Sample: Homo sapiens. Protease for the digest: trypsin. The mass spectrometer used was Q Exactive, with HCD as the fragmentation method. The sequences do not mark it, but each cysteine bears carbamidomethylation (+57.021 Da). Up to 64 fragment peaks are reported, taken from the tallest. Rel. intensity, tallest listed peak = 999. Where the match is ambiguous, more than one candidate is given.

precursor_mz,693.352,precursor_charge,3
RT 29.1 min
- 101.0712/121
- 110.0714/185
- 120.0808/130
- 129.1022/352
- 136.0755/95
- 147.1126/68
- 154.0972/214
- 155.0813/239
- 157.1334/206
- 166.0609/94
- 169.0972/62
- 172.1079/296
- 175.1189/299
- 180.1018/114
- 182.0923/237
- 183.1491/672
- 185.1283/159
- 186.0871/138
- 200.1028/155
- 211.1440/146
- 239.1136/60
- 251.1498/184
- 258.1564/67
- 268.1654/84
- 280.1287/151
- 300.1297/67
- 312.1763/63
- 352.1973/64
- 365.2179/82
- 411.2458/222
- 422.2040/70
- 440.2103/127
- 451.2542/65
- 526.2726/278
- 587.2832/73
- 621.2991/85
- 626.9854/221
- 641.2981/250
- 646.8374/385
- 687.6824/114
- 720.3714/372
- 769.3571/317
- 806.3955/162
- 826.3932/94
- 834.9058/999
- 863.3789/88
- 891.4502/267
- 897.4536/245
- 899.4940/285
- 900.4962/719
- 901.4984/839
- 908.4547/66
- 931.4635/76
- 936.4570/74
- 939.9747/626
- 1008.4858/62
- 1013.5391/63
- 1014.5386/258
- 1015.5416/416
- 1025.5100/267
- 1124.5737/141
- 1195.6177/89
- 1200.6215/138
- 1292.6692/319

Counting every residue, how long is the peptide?
19 residues in total.

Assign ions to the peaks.
175.12 y1 +R
312.18 y2 +H
411.25 y3 +V
526.27 y4 +D
641.30 y5 +N(+0.98)
769.36 y6 +Q
897.45 y7 +K
1025.51 y8 +Q
1124.57 y9 +V
1195.62 y10 +A
1292.67 y11 +P
646.84 y11^2+
720.37 y12^2+ +F
806.40 y14^2+ +GD
834.91 y15^2+ +G
891.45 y16^2+ +I
939.97 y17^2+ +P
626.99 y17^3+
200.10 b2 +QA
1008.49 y8-NH3
826.39 y15-NH3^2+
931.46 y17-NH3^2+
182.09 b2-H2O
280.13 b3-NH3
621.30 b7-H2O
936.46 b10-H2O
101.07 a1
172.11 a2
169.10 internal AP
183.15 internal PI-CO
211.14 internal PI
268.17 internal PIG
440.21 internal PIGGD
587.28 internal PIGGDF
110.07 immonium H
120.08 immonium F

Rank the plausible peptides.
QAPIGGDFPAVQKQN(+0.98)DVHR (confidence 98%)